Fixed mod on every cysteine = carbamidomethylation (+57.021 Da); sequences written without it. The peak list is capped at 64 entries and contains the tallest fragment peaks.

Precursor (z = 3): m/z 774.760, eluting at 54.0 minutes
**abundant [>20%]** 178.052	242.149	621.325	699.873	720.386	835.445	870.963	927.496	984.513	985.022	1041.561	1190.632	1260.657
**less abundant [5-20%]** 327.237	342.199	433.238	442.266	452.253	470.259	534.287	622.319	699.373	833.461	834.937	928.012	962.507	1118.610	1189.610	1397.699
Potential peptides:
1) AGLLDLATGLHAAGVEIVSTGGTAK: 99%
PTMs: none
Chemical formula: C101H172N28O34
Monoisotopic mass: 2321.2591 Da
Intensity explained: 49%
Bond coverage: 13 of 24
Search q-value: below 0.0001
What each peak is:
b3	242.149
int(LLD)	342.199
y5	433.238
a5	442.266
b5-H2O	452.253
b5	470.259
y6	534.287
y7	621.325
y14-NH3^2+	622.319
y15^2+	699.373
y8	720.386
y9	833.461
y18^2+	834.937
y10	962.507
y21^2+	984.513
y12	1118.610
y14	1260.657

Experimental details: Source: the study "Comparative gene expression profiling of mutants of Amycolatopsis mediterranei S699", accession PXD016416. The sample comes from Amycolatopsis mediterranei S699. Sample details: material: cells. Proteins were cut into peptides with trypsin. Acquisition instrument: Q Exactive.